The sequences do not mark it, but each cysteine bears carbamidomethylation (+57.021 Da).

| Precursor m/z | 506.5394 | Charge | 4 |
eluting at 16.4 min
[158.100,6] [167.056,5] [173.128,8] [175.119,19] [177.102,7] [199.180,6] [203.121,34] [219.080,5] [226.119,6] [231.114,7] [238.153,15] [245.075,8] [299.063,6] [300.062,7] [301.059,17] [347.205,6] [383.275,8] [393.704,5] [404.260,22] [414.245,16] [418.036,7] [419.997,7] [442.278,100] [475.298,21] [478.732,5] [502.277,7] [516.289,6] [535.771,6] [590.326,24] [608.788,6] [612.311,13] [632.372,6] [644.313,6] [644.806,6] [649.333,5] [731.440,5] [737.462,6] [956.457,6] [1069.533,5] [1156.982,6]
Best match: LIRPEKPQIETGADATRK
How sure: fairly confident
PTMs: none
Chemical formula: C87H151N27O28
Calculated mass: 2022.1222 Da
Explained intensity: 23%
Bonds covered: 5 of 17
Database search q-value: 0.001
Protein match: DNA-directed RNA polymerase subunit alpha (rpoA, B8H4F8)
Taxon: Caulobacter vibrioides
Observed mass: 2022.128 Da
Residues whose order the peaks leave open: L1-R3, P4-K6, P7-A13, T16-K18
Peaks accounted for:
m/z 199.180: a2+
m/z 238.153: y4++
m/z 383.275: b3+
m/z 404.260: y3+
m/z 475.298: y4+
m/z 502.277: p-NH3++++
m/z 590.326: y5+
m/z 737.462: b6+

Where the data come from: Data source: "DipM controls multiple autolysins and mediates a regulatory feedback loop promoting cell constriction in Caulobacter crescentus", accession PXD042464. Sample: Caulobacter vibrioides. Sample details: strain: NA1000 derivative; material: cells; extract: anti-FLAG co-immunoprecipitation after formaldehyde crosslinking. Digested with trypsin. Mass spectrometer: Q Exactive Plus. Fragmentation method: HCD.